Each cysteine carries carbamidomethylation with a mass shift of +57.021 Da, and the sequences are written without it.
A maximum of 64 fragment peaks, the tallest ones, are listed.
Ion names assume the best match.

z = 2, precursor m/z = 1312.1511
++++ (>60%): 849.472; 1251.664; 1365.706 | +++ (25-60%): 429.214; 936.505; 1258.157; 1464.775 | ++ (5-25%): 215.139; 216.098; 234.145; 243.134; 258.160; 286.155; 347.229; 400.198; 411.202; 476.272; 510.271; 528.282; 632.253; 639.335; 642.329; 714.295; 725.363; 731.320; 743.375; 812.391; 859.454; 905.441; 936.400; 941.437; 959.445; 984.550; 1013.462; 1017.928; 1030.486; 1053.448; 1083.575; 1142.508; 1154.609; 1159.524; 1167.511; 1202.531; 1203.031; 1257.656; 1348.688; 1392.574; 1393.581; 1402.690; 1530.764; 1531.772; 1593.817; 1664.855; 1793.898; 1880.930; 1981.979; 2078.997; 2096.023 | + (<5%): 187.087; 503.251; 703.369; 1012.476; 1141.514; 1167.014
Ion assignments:
234.145 y2
347.229 y3
476.272 y4
639.335 y5
849.472 y7
936.505 y8
1083.575 y9
1154.609 y10
1251.664 y11
1365.706 y12
1464.775 y13
1593.817 y14
1664.855 y15
1793.898 y16
1880.930 y17
1981.979 y18
2096.023 y19
243.134 b2
429.214 b3
528.282 b4
642.329 b5
743.375 b6
959.445 b8
1030.486 b9
1159.524 b10
1348.688 y12-NH3
2078.997 y19-NH3
411.202 b3-H2O
510.271 b4-H2O
725.363 b6-H2O
812.391 b7-H2O
941.437 b8-H2O
1012.476 b9-H2O
1013.462 b9-NH3
1141.514 b10-H2O
1142.508 b10-NH3
215.139 a2
216.098 internal NT
258.160 internal WV-CO
286.155 internal WV
400.198 internal WVN
503.251 internal PLYE
703.369 internal PLYELS
Plausible peptides:
- EIWVNTSEAEVNPAFSPLYELSK (0.99)
Modifications: none | Elemental formula: C120H179N27O39 | Calculated mass: 2622.2853 Da | Share of listed intensity explained: 80% | From protein: Monoglucosyldiacylglycerol epimerase (MgdE, P74167) | Protein positions: 302-324 | Precursor neutral mass: 2622.288 Da

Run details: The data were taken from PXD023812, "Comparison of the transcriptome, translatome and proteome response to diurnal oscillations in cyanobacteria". The sample was sourced from Synechocystis sp. PCC 6803 substr. GT-I. Sample details: strain: PCC 6803 substrain GT-I; material: cells; medium: BG-11; setting: turbidostat photobioreactor, artificial day-night light regime, 7% CO2. Proteolysis was carried out with trypsin. The fragmentation method was HCD, and the measurements were made on Q Exactive HF.